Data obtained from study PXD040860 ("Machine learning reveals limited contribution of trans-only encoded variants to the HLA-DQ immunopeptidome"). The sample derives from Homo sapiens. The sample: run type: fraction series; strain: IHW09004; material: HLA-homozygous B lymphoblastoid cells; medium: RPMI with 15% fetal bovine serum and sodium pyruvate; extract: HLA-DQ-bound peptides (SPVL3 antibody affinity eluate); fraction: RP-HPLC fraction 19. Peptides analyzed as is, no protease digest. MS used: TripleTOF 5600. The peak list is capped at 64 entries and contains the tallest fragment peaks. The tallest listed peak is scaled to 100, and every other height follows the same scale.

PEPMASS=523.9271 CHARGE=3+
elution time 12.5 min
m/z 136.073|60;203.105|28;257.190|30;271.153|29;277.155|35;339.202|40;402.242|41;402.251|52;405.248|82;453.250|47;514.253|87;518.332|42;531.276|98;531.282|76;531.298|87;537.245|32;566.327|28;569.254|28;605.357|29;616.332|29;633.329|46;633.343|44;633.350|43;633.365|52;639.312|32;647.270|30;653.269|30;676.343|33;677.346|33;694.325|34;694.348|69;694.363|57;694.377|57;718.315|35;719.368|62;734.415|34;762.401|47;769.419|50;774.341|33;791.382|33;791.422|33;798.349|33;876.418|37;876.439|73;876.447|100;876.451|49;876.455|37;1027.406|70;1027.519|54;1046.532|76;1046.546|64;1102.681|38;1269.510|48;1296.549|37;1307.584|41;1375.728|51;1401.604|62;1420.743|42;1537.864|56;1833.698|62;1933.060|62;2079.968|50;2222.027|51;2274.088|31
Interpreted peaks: 402.24 -> y3 +RIN, 531.28 -> y4 +E, 694.35 -> y5 +Y, 405.25 -> b3 +KIY, 518.33 -> b4 +L, 633.37 -> b5 +D, 762.40 -> b6 +E, 876.45 -> b7 +N, 719.37 -> b11^2, 514.25 -> y4-NH3, 676.34 -> y5-H2O, 616.33 -> b5-NH3, 136.07 -> imm Y
Leading candidate: KIYLDENYERIN 99%
Error: -15.3 ppm; Share of listed intensity explained: 25%; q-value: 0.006; Neutral mass: 1568.759 Da; Residues whose order the peaks leave open: K1-Y3, R10-I11